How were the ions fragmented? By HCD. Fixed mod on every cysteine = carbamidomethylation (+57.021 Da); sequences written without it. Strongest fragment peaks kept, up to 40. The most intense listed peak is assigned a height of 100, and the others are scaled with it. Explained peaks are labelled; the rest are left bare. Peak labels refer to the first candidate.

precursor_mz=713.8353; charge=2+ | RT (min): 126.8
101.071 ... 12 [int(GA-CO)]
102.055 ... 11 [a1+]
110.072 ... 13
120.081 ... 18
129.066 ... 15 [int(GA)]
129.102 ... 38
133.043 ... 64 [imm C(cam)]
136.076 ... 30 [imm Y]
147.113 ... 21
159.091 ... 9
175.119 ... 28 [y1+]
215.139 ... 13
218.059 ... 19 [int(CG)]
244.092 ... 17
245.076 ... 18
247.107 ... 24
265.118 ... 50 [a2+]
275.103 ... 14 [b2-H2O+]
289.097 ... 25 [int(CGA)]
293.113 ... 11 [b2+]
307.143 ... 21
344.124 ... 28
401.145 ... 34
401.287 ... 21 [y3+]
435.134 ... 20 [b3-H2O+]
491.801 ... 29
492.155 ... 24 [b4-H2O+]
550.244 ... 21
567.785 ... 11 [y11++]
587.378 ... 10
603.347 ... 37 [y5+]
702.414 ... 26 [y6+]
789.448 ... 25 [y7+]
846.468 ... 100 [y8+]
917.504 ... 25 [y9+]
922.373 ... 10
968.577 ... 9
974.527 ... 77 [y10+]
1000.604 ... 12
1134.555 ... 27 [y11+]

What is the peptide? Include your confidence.
EYCGAGSVSDIIR
Match confidence: 99%

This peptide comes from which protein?
Serine/threonine-protein kinase 3 (STK3, Q13188), residues 100 to 112 (not unique: other genes encoding it, 1).

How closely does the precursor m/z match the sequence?
The m/z calculates to 713.8352, so the error is +0.2 ppm.